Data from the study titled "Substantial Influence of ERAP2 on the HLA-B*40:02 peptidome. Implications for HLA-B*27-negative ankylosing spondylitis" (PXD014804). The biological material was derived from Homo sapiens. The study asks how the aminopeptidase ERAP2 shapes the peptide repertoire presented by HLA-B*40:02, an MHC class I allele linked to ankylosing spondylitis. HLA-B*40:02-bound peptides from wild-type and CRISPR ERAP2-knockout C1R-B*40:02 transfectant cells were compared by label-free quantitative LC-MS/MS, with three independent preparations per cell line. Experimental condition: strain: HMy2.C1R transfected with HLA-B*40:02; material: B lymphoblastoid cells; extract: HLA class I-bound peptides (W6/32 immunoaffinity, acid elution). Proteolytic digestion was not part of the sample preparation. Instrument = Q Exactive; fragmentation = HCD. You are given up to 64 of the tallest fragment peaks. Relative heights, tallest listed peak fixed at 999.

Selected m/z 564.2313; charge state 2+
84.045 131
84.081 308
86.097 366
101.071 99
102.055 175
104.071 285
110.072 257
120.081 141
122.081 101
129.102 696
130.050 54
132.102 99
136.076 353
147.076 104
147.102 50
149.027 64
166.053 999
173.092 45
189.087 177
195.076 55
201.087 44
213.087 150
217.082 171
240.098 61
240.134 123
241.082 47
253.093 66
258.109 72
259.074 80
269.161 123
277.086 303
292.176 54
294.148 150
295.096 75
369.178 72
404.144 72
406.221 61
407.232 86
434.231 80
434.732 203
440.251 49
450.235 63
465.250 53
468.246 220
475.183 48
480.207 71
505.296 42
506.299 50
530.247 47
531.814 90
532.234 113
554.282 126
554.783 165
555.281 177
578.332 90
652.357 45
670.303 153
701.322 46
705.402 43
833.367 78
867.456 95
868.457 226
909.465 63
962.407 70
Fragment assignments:
  166.05 y1
  295.10 y2
  241.08 b2
  369.18 b3
  468.25 b4
  555.28 b5
  670.30 b6
  833.37 b7
  962.41 b8
  277.09 y2-H2O
  450.24 b4-H2O
  84.05 a1
  213.09 a2
  440.25 a4
  532.23 precursor-CH4SO(2+)
  84.08 immonium K-NH3
  101.07 immonium Q
  102.06 immonium E
  136.08 immonium Y
Top candidate: [-17.0265]-QEKVSDYEM[+15.9949] (prob. 0.99)
Modifications: cyclisation to pyroglutamate on the N-terminus and oxidation on M9
Theoretical neutral mass: 1126.4489 Da
Precursor error: -0.7 ppm
Cleavages seen: 7 of 8
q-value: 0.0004
Protein match: Proliferating cell nuclear antigen (PCNA, P12004)
Observed mass: 1126.448 Da
Order not fixed by the main ion series: Q1-E2